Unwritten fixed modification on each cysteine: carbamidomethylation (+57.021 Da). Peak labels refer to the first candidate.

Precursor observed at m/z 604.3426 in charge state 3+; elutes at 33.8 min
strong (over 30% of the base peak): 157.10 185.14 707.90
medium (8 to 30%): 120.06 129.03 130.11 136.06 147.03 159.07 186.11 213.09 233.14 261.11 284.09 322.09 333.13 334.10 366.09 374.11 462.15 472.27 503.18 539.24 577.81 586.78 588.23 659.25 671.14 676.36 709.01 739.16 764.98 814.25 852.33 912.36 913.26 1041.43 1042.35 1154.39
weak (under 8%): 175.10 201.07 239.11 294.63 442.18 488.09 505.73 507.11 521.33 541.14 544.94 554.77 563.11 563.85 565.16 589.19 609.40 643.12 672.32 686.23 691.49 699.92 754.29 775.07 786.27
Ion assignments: 147.03 [y1+ +K], 333.13 [y2+ +W], 462.15 [y3+ +E], 563.11 [y4+ +T], 676.36 [y5+ +I], 912.36 [y7+ +HV], 1041.43 [y8+ +E], 521.33 [y8++], 1154.39 [y9+ +L], 577.81 [y9++], 707.90 [y11++ +PY], 472.27 [y11+++], 814.25 [y13++ +VI], 185.14 [b2+ +AL], 284.09 [b3+ +V], 129.03 [y1-H2O+], 157.10 [a2+], 659.25 [y10++ or y5-NH3+], 136.06 [imm(Y)], 159.07 [imm(W)], 1042.35 [y8+ isotope]
Best hit: ALVIPYLEHVITEWK
Estimated confidence: 99%
Mods: none
Precursor error: +1.7 ppm
Explained intensity: 53%
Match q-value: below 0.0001
Protein's organism: Drosophila melanogaster

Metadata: Organisms in this study: Drosophila melanogaster and Homo sapiens. Cleaved with trypsin. Acquired on Orbitrap Fusion. Fragment masses are of low resolution, good to about 0.5 m/z.